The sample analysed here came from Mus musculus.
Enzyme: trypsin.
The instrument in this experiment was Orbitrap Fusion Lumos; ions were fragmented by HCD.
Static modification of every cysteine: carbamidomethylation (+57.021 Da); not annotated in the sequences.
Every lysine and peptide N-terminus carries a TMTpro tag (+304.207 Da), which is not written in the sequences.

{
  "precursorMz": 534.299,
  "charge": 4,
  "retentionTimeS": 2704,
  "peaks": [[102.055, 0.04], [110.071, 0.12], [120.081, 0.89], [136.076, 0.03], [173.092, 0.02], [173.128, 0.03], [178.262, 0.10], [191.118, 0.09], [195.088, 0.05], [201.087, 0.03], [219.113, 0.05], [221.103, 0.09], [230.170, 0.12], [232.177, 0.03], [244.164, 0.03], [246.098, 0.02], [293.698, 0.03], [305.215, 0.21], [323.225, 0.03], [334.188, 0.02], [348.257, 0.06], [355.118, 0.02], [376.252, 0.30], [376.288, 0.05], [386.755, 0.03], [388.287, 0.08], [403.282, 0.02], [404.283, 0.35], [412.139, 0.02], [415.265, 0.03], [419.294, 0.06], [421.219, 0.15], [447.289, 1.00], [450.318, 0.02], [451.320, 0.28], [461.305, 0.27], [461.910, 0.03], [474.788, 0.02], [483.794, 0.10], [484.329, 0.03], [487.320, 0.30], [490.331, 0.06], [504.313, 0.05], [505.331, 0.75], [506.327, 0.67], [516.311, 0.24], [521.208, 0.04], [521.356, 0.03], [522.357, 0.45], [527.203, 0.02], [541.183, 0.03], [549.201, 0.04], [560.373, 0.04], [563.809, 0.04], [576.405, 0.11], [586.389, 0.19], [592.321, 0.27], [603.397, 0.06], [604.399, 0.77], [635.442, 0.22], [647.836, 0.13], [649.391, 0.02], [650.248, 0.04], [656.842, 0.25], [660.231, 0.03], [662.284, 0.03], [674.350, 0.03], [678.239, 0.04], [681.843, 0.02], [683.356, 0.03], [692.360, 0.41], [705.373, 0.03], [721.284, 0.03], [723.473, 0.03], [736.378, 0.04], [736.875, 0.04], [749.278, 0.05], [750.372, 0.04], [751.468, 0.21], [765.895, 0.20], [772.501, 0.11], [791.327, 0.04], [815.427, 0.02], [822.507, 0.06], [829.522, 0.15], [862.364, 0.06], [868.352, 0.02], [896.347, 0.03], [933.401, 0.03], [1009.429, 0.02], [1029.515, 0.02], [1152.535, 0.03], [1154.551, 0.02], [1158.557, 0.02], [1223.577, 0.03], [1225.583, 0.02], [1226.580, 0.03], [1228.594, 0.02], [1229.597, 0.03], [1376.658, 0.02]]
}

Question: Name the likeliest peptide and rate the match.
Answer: {"VTVFAEGCHGHLAK": 0.99}

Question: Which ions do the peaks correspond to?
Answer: 102.055 imm E | 110.071 imm H | 120.081 imm F | 173.092 int. AE-CO | 191.118 int. FA-CO | 195.088 int. HG | 201.087 int. AE | 219.113 int. FA | 305.215 whole tag | 355.118 int. GCH | 376.288 a1 | 386.755 y4++ | 404.283 b1 | 412.139 int. GCHG | 415.265 y5++ | 451.320 y1 | 461.910 y10+++ | 483.794 y6++ | 487.320 b2-H2O | 505.331 b2 | 522.357 y2 | 563.809 y7++ | 576.405 a3 | 586.389 b3-H2O | 592.321 y8++ | 604.399 b3 | 635.442 y3 | 647.836 y9-H2O++ | 656.842 y9++ | 681.843 b10++ | 683.356 y10-H2O++ | 692.360 y10++ | 723.473 a4 | 750.372 b11++ | 751.468 b4 | 765.895 y11++ | 772.501 y4 | 815.427 y12++ | 822.507 b5 | 829.522 y5

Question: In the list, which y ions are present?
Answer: y1, y2, y3, y4, y5, y6, y7, y8, y9, y10, y11 and y12.